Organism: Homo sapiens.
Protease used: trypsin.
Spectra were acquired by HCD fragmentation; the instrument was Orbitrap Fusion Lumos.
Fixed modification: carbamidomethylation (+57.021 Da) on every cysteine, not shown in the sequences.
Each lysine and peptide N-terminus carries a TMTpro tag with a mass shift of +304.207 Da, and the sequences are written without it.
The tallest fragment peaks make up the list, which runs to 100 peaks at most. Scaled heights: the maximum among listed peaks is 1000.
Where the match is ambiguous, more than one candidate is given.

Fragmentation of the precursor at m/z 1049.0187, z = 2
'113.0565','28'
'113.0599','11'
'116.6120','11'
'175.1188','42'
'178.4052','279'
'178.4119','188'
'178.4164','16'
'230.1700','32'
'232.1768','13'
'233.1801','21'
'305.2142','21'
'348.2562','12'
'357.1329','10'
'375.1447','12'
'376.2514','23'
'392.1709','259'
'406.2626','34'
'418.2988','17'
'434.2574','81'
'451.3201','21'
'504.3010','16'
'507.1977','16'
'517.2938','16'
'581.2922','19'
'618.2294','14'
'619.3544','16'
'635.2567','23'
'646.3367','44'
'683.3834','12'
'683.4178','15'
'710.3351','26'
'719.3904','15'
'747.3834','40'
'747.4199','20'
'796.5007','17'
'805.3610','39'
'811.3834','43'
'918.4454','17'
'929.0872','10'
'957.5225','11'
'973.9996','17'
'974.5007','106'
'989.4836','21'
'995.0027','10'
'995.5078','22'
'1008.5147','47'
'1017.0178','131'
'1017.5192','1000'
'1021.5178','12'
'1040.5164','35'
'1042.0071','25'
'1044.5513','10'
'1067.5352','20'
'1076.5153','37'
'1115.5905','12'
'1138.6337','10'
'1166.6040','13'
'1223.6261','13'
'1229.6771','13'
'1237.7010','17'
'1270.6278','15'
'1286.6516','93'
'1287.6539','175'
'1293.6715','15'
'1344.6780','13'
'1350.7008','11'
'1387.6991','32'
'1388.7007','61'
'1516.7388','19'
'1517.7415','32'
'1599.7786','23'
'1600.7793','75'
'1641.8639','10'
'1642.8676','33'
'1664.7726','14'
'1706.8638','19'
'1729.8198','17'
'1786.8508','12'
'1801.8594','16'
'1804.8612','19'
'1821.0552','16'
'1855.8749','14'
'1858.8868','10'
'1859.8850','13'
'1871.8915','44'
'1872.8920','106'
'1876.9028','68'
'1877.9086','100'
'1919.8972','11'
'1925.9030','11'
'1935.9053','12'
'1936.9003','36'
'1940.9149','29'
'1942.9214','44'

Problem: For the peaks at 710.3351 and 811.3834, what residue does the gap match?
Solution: Observed difference: 101.0483. Matching residue: threonine (T). Residue mass: 101.0477.

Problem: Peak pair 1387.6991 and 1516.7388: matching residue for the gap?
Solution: The spacing of 129.0397 matches glutamate (E), whose residue mass is 129.0426.

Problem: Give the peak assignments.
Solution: {"y3": 392.1709, "parent-CH4SO^2": 1017.0178, "y12": 1286.6516, "b1": 434.2574, "b3-CH4SO": 646.3367, "b4": 811.3834, "y1": 175.1188, "b4-CH4SO": 747.3834, "y7": 805.3610, "y10": 1076.5153, "a1": 406.2626, "y14 13C": 1517.7415, "y13": 1387.6991, "b3": 710.3351, "y5": 635.2567, "y15-CH4SO": 1599.7786, "tag ion": 305.2142, "y9": 989.4836, "y14": 1516.7388, "b2": 581.2922, "y8": 918.4454, "b2-CH4SO": 517.2938, "y4": 507.1977, "y5-NH3": 618.2294, "b6": 1021.5178, "y3-NH3": 375.1447, "b8-CH4SO": 1115.5905, "b6-CH4SO": 957.5225, "b13-CH4SO": 1641.8639, "b7-CH4SO": 1044.5513}

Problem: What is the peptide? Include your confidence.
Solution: EM[+15.9949]ETPLSALGIQDGCR
Confidence: secure, 99%
Next best: n/a

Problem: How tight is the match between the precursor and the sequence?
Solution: The calculated value is m/z 1049.0174, and the resulting error is +1.2 ppm.

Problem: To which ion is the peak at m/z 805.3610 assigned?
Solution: Peak m/z 805.3610 -> y7: the last 7 residues (GIQDGCR), charge 1+.